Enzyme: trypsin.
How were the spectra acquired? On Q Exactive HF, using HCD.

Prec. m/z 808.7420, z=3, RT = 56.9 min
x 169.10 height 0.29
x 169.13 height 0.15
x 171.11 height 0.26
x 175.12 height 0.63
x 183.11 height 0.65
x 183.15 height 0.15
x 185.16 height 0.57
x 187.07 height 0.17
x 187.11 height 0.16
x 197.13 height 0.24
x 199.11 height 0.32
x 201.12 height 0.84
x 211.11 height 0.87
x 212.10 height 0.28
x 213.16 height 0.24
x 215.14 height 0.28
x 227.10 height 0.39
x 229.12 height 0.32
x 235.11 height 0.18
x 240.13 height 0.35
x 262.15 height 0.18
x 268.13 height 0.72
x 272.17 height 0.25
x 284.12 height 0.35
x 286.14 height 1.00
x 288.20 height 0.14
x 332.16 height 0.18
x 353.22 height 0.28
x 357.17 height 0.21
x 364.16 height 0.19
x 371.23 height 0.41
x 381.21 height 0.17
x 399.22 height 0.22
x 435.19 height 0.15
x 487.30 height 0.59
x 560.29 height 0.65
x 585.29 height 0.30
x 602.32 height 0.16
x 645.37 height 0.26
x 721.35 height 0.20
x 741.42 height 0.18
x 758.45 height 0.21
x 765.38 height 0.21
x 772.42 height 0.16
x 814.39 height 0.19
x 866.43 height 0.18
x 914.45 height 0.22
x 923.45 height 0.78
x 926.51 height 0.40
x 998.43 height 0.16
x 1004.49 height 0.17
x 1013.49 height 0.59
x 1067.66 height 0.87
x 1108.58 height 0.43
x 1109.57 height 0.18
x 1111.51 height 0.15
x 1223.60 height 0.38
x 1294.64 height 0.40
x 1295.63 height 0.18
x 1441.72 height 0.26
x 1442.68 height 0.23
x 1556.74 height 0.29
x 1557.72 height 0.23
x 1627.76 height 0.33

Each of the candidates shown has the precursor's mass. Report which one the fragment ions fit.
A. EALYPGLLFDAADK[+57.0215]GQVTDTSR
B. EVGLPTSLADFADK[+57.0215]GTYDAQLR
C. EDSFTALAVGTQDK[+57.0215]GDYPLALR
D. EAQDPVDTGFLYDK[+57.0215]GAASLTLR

B
b and y ions that find a matching peak: 3 for A, 20 for B, 2 for C and 3 for D.

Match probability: 90%
Assigned peaks: 171.11 = internal GL; 175.12 = y(1); 187.07 = internal AD; 199.11 = internal PT; 201.12 = a(2); 211.11 = b(2)-H2O; 229.12 = b(2); 268.13 = b(3)-H2O; 286.14 = b(3); 288.20 = y(2); 371.23 = a(4); 381.21 = b(4)-H2O; 399.22 = b(4); 487.30 = y(4); 585.29 = y(5)-NH3; 602.32 = y(5); 721.35 = y(12)(2+); 765.38 = y(6); 814.39 = y(14)(2+); 866.43 = y(7); 914.45 = y(16)(2+); 923.45 = y(8); 1004.49 = y(18)-H2O(2+); 1013.49 = y(18)(2+); 1108.58 = y(9); 1223.60 = y(10); 1294.64 = y(11); 1441.72 = y(12); 1556.74 = y(13); 1627.76 = y(14)